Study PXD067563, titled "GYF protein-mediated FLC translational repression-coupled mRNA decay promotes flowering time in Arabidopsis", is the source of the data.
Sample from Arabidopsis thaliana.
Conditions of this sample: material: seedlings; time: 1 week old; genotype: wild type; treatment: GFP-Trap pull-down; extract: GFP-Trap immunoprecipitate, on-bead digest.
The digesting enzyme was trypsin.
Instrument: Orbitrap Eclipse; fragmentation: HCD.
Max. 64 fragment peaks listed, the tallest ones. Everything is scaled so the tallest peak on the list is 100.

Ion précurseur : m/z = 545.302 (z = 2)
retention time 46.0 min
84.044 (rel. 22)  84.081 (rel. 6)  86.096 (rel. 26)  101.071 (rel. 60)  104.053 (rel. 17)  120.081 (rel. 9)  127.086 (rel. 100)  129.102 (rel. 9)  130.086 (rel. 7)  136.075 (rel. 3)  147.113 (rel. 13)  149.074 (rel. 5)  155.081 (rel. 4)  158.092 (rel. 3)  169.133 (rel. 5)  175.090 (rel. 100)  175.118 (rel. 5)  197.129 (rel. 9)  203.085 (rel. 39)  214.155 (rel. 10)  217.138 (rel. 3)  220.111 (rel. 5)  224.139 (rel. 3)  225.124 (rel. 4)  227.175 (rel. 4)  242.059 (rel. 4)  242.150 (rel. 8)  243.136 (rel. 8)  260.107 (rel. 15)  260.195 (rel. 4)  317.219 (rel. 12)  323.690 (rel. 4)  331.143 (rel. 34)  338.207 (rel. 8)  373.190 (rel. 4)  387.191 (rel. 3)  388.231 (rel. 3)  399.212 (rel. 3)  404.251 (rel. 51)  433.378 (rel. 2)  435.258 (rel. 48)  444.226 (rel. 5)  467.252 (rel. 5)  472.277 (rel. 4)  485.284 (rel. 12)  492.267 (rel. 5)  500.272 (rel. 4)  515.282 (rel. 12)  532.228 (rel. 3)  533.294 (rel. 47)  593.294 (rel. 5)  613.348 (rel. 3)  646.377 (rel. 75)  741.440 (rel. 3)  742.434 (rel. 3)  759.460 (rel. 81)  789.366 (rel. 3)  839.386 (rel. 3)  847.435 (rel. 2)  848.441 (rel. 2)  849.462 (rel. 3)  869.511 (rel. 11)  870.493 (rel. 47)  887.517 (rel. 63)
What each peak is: 147.113 -> y1 +K | 260.195 -> y2 +L | 317.219 -> y3 +G | 404.251 -> y4 +S | 533.294 -> y5 +E | 646.377 -> y6 +L | 323.690 -> y6(2+) | 759.460 -> y7 +L | 887.517 -> y8 +Q | 203.085 -> b2 +AM | 331.143 -> b3 +Q | 444.226 -> b4 +L | 129.102 -> y1-H2O | 130.086 -> y1-NH3 | 515.282 -> y5-H2O | 742.434 -> y7-NH3 | 869.511 -> y8-H2O | 870.493 -> y8-NH3 | 435.258 -> y8-H2O(2+) | 175.090 -> a2 | 214.155 -> internal QL-CO | 225.124 -> internal LE-H2O | 227.175 -> internal LL | 242.150 -> internal QL | 243.136 -> internal LE | 260.107 -> internal MQ | 373.190 -> internal MQL | 84.044 -> imm(E-H2O) | 84.081 -> imm(K-NH3) | 86.096 -> imm(L/I) | 101.071 -> imm(Q) | 104.053 -> imm(M)
ID: AMQLLESGLK (0.99)
Modified residues: none | Molecular formula: C47H84N12O15S | Monoisotopic mass: 1088.5900 Da | Backbone bonds with an ion: 8 of 9 | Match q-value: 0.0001